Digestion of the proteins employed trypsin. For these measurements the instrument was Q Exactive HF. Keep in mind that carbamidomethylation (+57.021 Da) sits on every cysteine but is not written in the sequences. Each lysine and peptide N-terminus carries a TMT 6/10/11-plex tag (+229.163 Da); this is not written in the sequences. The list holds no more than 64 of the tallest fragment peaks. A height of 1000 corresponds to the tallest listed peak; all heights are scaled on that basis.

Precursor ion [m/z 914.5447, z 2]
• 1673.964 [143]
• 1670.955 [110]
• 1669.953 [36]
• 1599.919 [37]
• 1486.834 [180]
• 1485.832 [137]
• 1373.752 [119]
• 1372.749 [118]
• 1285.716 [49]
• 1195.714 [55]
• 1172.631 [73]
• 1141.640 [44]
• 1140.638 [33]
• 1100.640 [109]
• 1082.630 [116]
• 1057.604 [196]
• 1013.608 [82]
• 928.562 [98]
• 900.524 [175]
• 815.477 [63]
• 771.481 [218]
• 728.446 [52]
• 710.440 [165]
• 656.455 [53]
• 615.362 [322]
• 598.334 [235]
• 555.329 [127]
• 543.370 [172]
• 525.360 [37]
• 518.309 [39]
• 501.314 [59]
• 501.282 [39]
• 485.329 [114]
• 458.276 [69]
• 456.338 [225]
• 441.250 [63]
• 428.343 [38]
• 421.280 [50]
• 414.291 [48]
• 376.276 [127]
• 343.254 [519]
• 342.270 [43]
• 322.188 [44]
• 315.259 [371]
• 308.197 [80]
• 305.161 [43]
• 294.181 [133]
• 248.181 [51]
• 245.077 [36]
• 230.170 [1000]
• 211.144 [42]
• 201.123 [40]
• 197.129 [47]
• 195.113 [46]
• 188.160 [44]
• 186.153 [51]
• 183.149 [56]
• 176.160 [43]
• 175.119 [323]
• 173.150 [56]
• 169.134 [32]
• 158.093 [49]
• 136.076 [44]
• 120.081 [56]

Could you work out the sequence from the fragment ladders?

Given a precursor m/z of 914.5447 and a charge of 2+, the neutral mass equals 1827.075 Da.

y ions in order from the C-terminus, measured from water plus a proton (19.018):
y1 175.119: +156.101 = R
y2 322.188: +147.069 = F
y4 518.309: +196.121 = possibly P + V (order not shown)
y5 615.362: +97.053 = P
y6 728.446: +113.084 = L/I
y7 815.477: +87.031 = S
y8 928.562: +113.085 = L/I
y9 1057.604: +129.042 = E
y10 1172.631: +115.027 = D
y11 1285.716: +113.085 = L/I
y12 1372.749: +87.033 = S
y13 1485.832: +113.083 = L/I
The gap from the last y ion to the whole peptide (MH+) is 342.25, which corresponds to L/I with the terminal +229.16

b ions in order from the N-terminus, measured from a proton (1.007):
b1 343.254: +342.247 = L/I with the terminal +229.16
b2 456.338: +113.084 = L/I
b3 543.370: +87.032 = S
b4 656.455: +113.085 = L/I
b5 771.481: +115.026 = D
b6 900.524: +129.043 = E
b7 1013.608: +113.084 = L/I
b8 1100.640: +87.032 = S

Result: LLSLDELSLP<gap 196.121>FR, incomplete where a mass is shown. L is written for L/I.

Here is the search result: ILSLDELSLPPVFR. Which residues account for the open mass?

PV weighs 196.121, for the gap of 196.121.
The whole peptide comes to 1827.071 Da, against 1827.075 measured.

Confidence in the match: 99%
Fragment matches: immonium F (120.081) | y1-NH3 (158.093) | int(PV-CO) (169.134) | y1 (175.119) | int(LP-CO) (183.149) | int(PP) (195.113) | int(PV) (197.129) | int(LS) (201.123) | int(LP) (211.144) | intact tag (230.170) | int(DE) (245.077) | int(PPV) (294.181) | y2-NH3 (305.161) | int(LPP) (308.197) | a1 (315.259) | y2 (322.188) | b1 (343.254) | a2 (428.343) | int(PPVF) (441.250) | b2 (456.338) | y4-NH3 (501.282) | y4 (518.309) | b3-H2O (525.360) | b3 (543.370) | y5-NH3 (598.334) | y5 (615.362) | b4 (656.455) | y6 (728.446) | b5 (771.481) | y7 (815.477) | b6 (900.524) | y8 (928.562) | b7 (1013.608) | y9 (1057.604) | b8-H2O (1082.630) | b8 (1100.640) | y10 (1172.631) | b9-H2O (1195.714) | y11 (1285.716) | y12 (1372.749) | y12 iso1 (1373.752) | y13 (1485.832) | y13 iso1 (1486.834)